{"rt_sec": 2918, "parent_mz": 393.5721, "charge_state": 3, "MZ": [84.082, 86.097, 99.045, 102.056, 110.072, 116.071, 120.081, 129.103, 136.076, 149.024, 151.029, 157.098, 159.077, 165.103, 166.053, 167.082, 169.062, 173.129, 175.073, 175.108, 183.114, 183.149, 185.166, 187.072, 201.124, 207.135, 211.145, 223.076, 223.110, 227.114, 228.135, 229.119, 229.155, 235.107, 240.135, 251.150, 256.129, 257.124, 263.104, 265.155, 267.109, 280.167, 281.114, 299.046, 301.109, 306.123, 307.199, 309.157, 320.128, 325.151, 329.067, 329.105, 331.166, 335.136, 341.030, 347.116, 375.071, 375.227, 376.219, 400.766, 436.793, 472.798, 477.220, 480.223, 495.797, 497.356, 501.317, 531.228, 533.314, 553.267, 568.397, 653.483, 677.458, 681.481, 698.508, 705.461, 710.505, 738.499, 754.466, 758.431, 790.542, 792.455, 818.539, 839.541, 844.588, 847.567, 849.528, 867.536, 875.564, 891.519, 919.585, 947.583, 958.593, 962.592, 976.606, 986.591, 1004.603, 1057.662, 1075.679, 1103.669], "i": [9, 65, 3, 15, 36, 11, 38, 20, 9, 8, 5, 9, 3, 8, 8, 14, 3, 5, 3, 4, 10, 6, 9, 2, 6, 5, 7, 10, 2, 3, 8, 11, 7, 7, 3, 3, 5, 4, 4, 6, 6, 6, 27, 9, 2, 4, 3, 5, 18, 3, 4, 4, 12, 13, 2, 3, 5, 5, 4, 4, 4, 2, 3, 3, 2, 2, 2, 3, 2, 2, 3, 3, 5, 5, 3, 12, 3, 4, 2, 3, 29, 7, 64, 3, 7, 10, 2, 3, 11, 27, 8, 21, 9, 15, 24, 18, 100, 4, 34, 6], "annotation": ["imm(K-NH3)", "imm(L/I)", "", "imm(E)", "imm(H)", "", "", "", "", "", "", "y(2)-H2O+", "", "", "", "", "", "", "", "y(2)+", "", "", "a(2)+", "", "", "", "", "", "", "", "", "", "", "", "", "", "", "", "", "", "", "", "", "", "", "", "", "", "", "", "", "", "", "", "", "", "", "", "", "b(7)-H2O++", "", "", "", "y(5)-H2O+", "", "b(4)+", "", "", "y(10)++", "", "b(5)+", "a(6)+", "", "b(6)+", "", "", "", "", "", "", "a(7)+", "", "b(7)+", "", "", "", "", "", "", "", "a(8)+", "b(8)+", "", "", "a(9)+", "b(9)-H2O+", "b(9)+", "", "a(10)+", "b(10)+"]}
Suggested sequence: LVRKALHEGVG
Chance of being right: 99%
PTMs: none
Chemical formula: C52H91N17O14
Monoisotopic mass: 1177.6931 Da
Error: +1.1 ppm
Explained intensity: 47%
Bond coverage: 8 of 10
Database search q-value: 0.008
From protein: Laminin subunit gamma-2 (LAMC2, Q13753)
Residues: 792-802
Organism: Homo sapiens
Order not shown by the fragments: V2-K4

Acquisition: Species of origin: Homo sapiens. Recorded for this sample: material: tooth enamel (archaeological remains). Peptides analyzed as is, no protease digest. Source instrument: Q Exactive.